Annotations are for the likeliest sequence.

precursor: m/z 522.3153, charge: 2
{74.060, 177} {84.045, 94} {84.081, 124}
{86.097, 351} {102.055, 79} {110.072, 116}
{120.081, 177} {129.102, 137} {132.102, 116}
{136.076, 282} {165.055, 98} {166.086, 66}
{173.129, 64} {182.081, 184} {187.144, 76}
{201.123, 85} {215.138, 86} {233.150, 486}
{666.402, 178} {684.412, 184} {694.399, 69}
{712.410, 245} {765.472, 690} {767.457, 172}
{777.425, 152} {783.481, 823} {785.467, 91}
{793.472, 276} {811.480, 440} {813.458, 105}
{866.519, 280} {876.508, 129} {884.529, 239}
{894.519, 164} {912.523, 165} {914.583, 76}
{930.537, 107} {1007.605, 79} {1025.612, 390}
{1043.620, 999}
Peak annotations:
74.060: imm. T
84.045: imm. E-18
84.081: imm. K-17
86.097: imm. L/I
102.055: a1
132.102: y1
215.138: y2-18
233.150: y2
684.412: a6
694.399: b6-18
712.410: b6
783.481: a7
793.472: b7-18
811.480: b7
884.529: a8
894.519: b8-18
912.523: b8
914.583: y8
1043.620: parent
Candidates:
- EQRKGLVTL | 99%
PTMs: none
Elemental formula: C45H82N14O14
Calculated monoisotopic mass: 1042.6135 Da
Intensity explained: 59%
Backbone bonds with an ion: 4 of 8
Source protein: Protein phosphatase 1 regulatory subunit 37 (PPP1R37, O75864)
Residues: 302-310
Taxon: Homo sapiens
Precursor neutral mass: 1042.616 Da

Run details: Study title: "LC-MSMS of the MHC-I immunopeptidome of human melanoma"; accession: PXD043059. The sample was taken from Homo sapiens. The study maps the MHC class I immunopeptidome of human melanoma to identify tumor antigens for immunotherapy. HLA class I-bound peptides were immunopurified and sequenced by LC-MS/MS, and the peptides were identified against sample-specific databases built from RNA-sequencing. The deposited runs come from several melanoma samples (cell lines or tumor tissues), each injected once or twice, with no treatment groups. The peptides were measured without protease digestion. Which instrument? orbitrap.